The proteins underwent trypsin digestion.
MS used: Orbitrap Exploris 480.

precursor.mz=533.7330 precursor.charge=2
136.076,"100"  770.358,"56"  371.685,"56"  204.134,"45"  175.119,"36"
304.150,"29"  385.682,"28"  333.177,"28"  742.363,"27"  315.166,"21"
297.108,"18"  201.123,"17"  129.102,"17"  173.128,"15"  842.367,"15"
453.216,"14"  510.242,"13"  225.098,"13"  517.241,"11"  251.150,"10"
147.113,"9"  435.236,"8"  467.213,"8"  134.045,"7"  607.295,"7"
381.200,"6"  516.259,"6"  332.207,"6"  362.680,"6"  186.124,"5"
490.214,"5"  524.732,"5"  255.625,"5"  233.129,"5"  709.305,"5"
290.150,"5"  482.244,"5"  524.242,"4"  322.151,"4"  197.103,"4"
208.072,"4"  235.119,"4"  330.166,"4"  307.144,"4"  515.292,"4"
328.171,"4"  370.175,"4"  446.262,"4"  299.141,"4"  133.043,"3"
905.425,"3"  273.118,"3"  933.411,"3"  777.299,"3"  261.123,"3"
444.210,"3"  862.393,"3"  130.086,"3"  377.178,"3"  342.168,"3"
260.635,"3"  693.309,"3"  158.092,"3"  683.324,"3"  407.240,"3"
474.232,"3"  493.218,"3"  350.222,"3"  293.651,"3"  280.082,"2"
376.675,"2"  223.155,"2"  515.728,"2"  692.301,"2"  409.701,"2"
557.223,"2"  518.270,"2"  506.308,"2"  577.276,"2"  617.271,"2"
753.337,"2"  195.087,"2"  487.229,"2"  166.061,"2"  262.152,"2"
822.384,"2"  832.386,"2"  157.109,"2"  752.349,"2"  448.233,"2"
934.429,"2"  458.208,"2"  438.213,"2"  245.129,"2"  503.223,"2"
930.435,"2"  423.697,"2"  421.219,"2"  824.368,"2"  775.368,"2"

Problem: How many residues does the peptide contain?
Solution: The peptide has 8 residues.

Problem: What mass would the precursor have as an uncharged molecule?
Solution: 1065.451 Da, i.e. (m/z − 1.00728) × 2.

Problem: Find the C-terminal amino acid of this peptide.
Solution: Aspartate, i.e. D.

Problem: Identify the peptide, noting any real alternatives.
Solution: SHREPYYD 99%

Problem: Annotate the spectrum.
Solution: 134.045 -> y_1, 297.108 -> y_2, 557.223 -> y_4, 842.367 -> y_6, 490.214 -> y_7(2+), 225.098 -> b_2, 381.200 -> b_3, 510.242 -> b_4, 255.625 -> b_4(2+), 607.295 -> b_5, 304.150 -> b_5(2+), 770.358 -> b_6, 385.682 -> b_6(2+), 467.213 -> b_7(2+), 493.218 -> b_4-NH3, 752.349 -> b_6-H2O, 753.337 -> b_6-NH3, 376.675 -> b_6-H2O(2+), 458.208 -> b_7-H2O(2+), 197.103 -> a_2, 482.244 -> a_4, 742.363 -> a_6, 524.732 -> p-H2O(2+), 233.129 -> internal-PY-CO, 261.123 -> internal-PY, 136.076 -> immonium Y

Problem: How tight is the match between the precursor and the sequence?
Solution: That is an error of -0.1 ppm, since the calculated m/z is 533.7331.

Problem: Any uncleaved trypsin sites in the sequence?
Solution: Count: 1. Location: after R3.

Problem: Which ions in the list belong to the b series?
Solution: b2, b3, b4, b5, b6 and b7.